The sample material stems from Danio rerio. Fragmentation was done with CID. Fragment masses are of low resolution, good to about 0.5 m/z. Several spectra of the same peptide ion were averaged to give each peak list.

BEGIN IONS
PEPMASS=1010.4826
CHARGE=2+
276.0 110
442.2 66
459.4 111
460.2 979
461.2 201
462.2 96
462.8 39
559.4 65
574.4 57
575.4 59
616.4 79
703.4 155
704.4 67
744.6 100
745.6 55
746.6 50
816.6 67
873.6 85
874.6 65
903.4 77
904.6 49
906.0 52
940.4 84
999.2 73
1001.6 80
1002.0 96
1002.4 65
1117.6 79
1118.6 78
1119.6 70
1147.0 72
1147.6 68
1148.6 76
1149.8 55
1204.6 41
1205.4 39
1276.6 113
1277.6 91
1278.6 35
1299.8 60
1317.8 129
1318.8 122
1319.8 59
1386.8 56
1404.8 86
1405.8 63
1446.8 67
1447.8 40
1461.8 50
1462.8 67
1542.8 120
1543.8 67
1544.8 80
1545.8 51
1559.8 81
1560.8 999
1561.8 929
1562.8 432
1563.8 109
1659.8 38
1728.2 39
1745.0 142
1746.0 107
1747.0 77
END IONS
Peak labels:
* 1560.8 = b15
* 460.2 = y4
* 1561.8 = b15 M+1
* 703.4 = y7
* 1745.0 = b17
* 1317.8 = b12
* 1318.8 = b12 M+1
* 1542.8 = b15-H2O
* 1276.6 = y12
* 276.0 = y2
* 1746.0 = b17 M+1
* 744.6 = b7
* 1277.6 = y12 M+1
* 1404.8 = b13
* 873.6 = b8
* 1559.8 = y15
* 1001.6 = parent-H2O(2+)
* 616.4 = y6
* 1117.6 = b10
* 903.4 = y9
* 1147.6 = y11
* 1543.8 = b15-H2O M+1
* 816.6 = y8
* 704.4 = y7 M+1
* 1446.8 = y14
* 442.2 = y4-H2O
* 559.4 = y5
* 1405.8 = b13 M+1
* 1299.8 = b12-H2O
* 574.4 = b5
* 1386.8 = b13-H2O
* 745.6 = b7 M+1
* 1461.8 = b14
* 904.6 = y9 M+1
* 1204.6 = b11
* 1447.8 = y14 M+1
* 1205.4 = b11 M+1
Possible peptides:
* FVDVLGLEDESLSGVPSPC(cam), 0.99
Modified residues: carbamidomethylation on C19 | Formula: C88H138N20O32S | Calculated mass: 2018.9507 Da | Residues whose order the peaks leave open: F1-V4, G6-L7, D9-E10, P16-S17, P18-C19